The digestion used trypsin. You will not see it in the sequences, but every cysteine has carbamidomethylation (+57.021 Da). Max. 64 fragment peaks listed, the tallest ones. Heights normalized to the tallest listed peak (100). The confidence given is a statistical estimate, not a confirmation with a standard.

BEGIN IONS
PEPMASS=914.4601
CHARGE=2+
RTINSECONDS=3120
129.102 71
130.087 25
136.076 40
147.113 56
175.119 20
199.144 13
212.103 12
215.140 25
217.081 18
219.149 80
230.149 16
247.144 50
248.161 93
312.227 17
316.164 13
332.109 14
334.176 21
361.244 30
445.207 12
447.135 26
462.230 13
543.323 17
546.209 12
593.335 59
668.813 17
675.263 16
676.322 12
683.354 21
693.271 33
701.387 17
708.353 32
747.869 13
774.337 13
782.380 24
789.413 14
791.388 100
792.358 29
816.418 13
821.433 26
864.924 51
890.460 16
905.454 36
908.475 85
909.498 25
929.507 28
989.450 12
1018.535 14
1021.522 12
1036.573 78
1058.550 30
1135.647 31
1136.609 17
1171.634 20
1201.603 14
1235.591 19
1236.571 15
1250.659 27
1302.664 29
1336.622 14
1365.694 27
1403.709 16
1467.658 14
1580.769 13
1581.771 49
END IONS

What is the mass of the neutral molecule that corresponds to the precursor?
The expression (m/z − 1.00728) × 2 evaluates to 1826.906 Da.

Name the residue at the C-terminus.
The residue is lysine (K).

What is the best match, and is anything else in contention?
  VFSEDDVKSLDTMLTK (99%)

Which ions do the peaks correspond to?
129.102 y1-H2O; 130.087 y1-NH3; 147.113 y1; 215.140 internal-LT; 217.081 internal-SE; 219.149 a2; 230.149 y2-H2O; 247.144 b2; 248.161 y2; 316.164 b3-H2O; 332.109 internal-SED; 334.176 b3; 361.244 y3; 445.207 b4-H2O; 447.135 internal-SEDD; 593.335 y5; 668.813 b12 2+; 675.263 b6-H2O; 683.354 y12 2+; 693.271 b6; 708.353 y6; 747.869 y13 2+; 774.337 b7-H2O; 782.380 b14-NH3 2+; 791.388 y14 2+; 821.433 y7; 864.924 y15 2+; 890.460 y8-H2O; 905.454 precursor-H2O 2+; 908.475 y8; 989.450 b9-H2O; 1036.573 y9; 1135.647 y10; 1235.591 b11; 1250.659 y11; 1336.622 b12; 1365.694 y12; 1467.658 b13; 1580.769 b14; 1581.771 y14

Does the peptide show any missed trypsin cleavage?
1 missed, following K8.

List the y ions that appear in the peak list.
y1, y2, y3, y5, y6, y7, y8, y9, y10, y11, y12, y13, y14 and y15.